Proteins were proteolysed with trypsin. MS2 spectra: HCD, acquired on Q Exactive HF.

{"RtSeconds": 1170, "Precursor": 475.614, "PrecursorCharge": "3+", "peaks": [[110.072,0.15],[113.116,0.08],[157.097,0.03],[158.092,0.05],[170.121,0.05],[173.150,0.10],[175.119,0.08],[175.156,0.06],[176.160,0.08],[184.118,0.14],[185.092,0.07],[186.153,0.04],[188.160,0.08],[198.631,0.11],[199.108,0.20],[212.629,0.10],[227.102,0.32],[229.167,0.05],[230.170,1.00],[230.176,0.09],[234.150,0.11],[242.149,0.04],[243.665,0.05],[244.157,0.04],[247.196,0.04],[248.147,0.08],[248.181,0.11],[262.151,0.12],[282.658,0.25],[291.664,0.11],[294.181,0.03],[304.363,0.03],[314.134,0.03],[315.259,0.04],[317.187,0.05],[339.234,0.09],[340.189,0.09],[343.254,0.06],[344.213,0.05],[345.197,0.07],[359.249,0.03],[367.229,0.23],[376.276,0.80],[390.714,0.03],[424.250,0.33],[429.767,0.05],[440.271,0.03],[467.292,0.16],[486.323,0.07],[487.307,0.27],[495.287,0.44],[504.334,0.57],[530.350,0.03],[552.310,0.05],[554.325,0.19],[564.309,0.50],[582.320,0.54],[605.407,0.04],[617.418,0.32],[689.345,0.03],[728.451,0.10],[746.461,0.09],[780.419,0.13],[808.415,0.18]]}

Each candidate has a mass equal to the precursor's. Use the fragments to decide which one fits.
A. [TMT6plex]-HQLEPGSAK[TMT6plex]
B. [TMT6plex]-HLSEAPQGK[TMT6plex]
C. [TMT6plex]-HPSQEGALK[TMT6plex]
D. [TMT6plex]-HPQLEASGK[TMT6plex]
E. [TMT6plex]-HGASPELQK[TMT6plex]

The answer is E, [TMT6plex]-HGASPELQK[TMT6plex]. Matches among the b and y ions: 5 for A, 3 for B, 7 for C, 3 for D and 14 for E.

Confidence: very strong, 99%
Annotation: 110.07 (immonium H), 157.10 (int(SP-CO)), 184.12 (b1++), 185.09 (int(SP)), 199.11 (int(PE-CO)), 212.63 (b2++), 227.10 (int(PE)), 230.17 (tag ion), 242.15 (int(LQ)), 244.16 (y2-NH3++), 248.15 (b3++), 282.66 (b4-H2O++), 291.66 (b4++), 314.13 (int(SPE)), 339.23 (a1), 340.19 (b5++), 359.25 (y1-NH3), 367.23 (b1), 376.28 (y1), 424.25 (b2), 467.29 (a3), 486.32 (y2-H2O), 487.31 (y2-NH3), 495.29 (b3), 504.33 (y2), 554.33 (a4), 564.31 (b4-H2O), 582.32 (b4), 617.42 (y3), 728.45 (y4-H2O), 746.46 (y4), 780.42 (a6), 808.42 (b6)